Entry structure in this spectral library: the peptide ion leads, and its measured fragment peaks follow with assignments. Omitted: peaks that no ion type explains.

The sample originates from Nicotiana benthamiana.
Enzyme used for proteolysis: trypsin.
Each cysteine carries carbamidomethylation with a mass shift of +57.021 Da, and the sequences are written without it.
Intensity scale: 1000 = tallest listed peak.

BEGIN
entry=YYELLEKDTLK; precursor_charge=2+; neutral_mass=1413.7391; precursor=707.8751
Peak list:
243.132 [213][int. EL] 361.241 [274][y3] 456.175 [1000][b3]
476.275 [218][y4] 486.254 [142][int. LEKD] 569.255 [91][b4]
617.345 [244][y10-H2O 2+] 626.347 [495][y10 2+] 733.407 [104][y6]
811.381 [150][b6] 829.448 [140][y7-NH3] 846.482 [584][y7]
959.567 [201][y8] 1070.620 [124][y9-H2O] 1088.634 [960][y9]
1250.625 [63][b10-H2O]
END
P(correct): 99%

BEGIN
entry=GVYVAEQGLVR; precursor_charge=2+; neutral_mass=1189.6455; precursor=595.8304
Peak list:
320.156 [79][b3] 419.223 [130][b4] 444.290 [36][y4]
555.331 [60][y5-NH3] 572.349 [177][y5] 586.824 [201][precursor-H2O 2+]
684.378 [42][y6-NH3] 701.392 [448][y6] 772.426 [1000][y7]
871.489 [104][y8]
END
P(correct): 99%

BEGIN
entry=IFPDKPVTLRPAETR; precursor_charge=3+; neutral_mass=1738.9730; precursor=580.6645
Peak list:
233.165 [12][a2] 244.129 [13][int. DK] 261.162 [35][b2]
276.163 [24][y2] 561.322 [20][y10-H2O 2+] 570.332 [178][y10 2+]
573.295 [14][y5] 574.985 [34][precursor-NH3 3+] 634.377 [42][y11 2+]
712.368 [11][y6-NH3] 1139.654 [12][y10] 1382.782 [87][y12]
1479.825 [1000][y13] 1626.898 [180][y14]
END
P(correct): 99%

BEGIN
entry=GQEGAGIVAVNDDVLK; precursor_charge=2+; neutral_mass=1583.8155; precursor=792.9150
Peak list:
297.119 [269][b3-H2O] 298.102 [252][b3-NH3] 372.145 [140][b4]
415.198 [140][a5] 425.177 [367][b5-H2O] 443.193 [57][b5]
500.214 [264][b6] 589.323 [209][y5] 595.282 [297][b7-H2O]
596.274 [212][b7-NH3] 613.300 [319][b7] 694.349 [212][b8-H2O]
695.340 [214][b8-NH3] 712.364 [217][b8] 784.427 [170][y7-H2O]
802.429 [427][y7] 873.469 [795][y8] 972.533 [1000][y9]
1085.632 [27][y10] 1142.648 [334][y11] 1196.653 [140][y12-NH3]
1213.663 [209][y12] 1270.711 [409][y13]
END
P(correct): 99%

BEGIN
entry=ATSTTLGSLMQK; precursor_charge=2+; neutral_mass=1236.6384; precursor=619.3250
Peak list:
343.155 [435][b4-H2O] 361.169 [105][b4] 373.190 [108][int. LMQ]
406.211 [184][y3] 444.209 [407][b5-H2O] 481.258 [186][y9-NH3 2+]
557.291 [286][b6-H2O] 606.318 [145][y5] 610.818 [180][precursor-NH3 2+]
645.338 [76][y6-H2O] 663.350 [1000][y6] 776.430 [687][y7]
859.454 [72][y8-H2O] 877.474 [844][y8] 978.532 [125][y9]
1047.541 [75][y10-H2O] 1065.570 [240][y10]
END
P(correct): 99%

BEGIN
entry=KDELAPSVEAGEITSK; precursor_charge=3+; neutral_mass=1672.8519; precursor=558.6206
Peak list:
335.192 [113][y3] 371.188 [228][b7 2+] 417.713 [181][y8 2+]
429.197 [104][int. DELA] 448.275 [228][y4] 476.743 [171][b9-NH3 2+]
520.759 [132][b10 2+] 539.274 [190][b5-H2O] 552.619 [175][precursor-H2O 3+]
577.323 [73][y5] 594.811 [138][y12 2+] 634.340 [855][y6]
654.337 [49][b6] 705.379 [810][y7] 723.367 [213][b7-H2O]
741.382 [1000][b7] 817.408 [47][y8-NH3] 834.425 [889][y8]
840.453 [249][b8] 969.475 [81][b9]
END
P(correct): 99%